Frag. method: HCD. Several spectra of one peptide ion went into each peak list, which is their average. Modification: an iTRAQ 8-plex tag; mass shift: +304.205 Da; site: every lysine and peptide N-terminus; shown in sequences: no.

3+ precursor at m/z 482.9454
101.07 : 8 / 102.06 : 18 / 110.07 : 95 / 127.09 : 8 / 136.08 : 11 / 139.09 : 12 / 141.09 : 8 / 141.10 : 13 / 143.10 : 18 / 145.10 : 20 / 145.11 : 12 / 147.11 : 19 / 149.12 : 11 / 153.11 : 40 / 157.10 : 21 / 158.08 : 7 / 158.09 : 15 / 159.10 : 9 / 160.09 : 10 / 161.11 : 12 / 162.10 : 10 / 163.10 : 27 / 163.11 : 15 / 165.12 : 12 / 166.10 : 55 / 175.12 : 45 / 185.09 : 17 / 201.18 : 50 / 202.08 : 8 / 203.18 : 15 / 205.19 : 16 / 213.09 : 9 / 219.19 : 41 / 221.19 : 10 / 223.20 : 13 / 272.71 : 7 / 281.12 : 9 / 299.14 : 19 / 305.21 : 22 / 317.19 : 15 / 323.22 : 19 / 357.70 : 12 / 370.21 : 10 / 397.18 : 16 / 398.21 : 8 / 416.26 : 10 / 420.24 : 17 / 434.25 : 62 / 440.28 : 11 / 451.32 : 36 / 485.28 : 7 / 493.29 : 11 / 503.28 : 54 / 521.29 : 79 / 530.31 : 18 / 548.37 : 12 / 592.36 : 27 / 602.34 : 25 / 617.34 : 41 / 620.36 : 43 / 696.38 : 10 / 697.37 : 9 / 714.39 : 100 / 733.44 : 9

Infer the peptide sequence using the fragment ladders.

The precursor has m/z 482.9454 and charge 3+, which gives a neutral mass of 1445.814 Da.

y ions in order from the C-terminus, measured from water plus a proton (19.018):
y1 175.12: +156.10 = R
y3 317.19: +142.07 = maybe A + A
y4 416.26: +99.07 = V
y5 530.31: +114.05 = N
y6 617.34: +87.03 = S
y7 714.39: +97.05 = P
From: last y ion; to: whole peptide (MH+); difference: 732.43 = residues left unassigned

b series, read from the N-terminus, starting from a proton (1.007):
b1 434.25: +433.24 = E with the terminal +304.21
b2 521.29: +87.04 = S
b3 620.36: +99.07 = V
b4 733.44: +113.08 = L/I

Reading, N- to C-terminus: ESVLPSNV<142.07>R (unresolved stretches are given as masses). L is written for L/I.

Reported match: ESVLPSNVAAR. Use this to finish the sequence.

142.07 = AA (calculated 142.074)
The peptide's calculated mass is 1445.814 Da.

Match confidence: 0.99
Annotation: Imm-E = 102.06; int(PS-CO) = 157.10; y1-NH3 = 158.09; y1 = 175.12; int(PS) = 185.09; int(SN) = 202.08; int(PSN-H2O) = 281.12; int(PSN) = 299.14; whole tag = 305.21; y3 = 317.19; y7^2 = 357.70; int(PSNV) = 398.21; y4 = 416.26; b1 = 434.25; a2 = 493.29; b2-H2O = 503.28; b2 = 521.29; y5 = 530.31; a3 = 592.36; b3-H2O = 602.34; y6 = 617.34; b3 = 620.36; y7-H2O = 696.38; y7-NH3 = 697.37; y7 = 714.39; b4 = 733.44